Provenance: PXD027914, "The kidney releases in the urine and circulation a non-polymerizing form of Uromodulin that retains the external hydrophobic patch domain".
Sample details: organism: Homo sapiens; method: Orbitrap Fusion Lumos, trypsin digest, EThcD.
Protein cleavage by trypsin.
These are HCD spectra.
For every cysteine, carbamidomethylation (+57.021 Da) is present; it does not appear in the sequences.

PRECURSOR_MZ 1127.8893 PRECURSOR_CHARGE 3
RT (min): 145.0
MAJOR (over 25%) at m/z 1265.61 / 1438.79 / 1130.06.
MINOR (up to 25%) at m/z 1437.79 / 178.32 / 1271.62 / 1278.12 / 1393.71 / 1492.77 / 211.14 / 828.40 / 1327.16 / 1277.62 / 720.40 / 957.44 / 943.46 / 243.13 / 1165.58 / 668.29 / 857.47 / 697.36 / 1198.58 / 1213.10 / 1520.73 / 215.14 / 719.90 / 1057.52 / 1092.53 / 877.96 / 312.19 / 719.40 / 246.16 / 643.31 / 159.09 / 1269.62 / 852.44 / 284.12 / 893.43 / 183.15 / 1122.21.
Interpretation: GNWQDKVEGLAAGADDYVVKPFQFEELEAR (prob. 90%)
Modified residues: none
Theoretical neutral mass: 3380.6313 Da
Precursor error: +4.4 ppm
Matched intensity: 52%
Bonds covered: 11 of 29
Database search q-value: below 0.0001
Residues whose order the peaks leave open: G1-K6, G9-A11, G13-D16, Y17-V18, P21-Q23, F24-E28, A29-R30
Fragment assignments: 159.09 [immonium W] | 215.14 [int(EL-CO)] | 243.13 [int(EL)] | 246.16 [y2] | 697.36 [y11++] | 828.40 [b7] | 877.96 [y14++] | 893.43 [y7] | 957.44 [b8] | 1092.53 [y19++] | 1122.21 [prec-NH3+++] | 1198.58 [b11] | 1213.10 [y22++] | 1265.61 [y10] | 1269.62 [b12] | 1277.62 [y23++] | 1278.12 [y23++ M+1] | 1327.16 [y24++] | 1393.71 [y11] | 1492.77 [y12]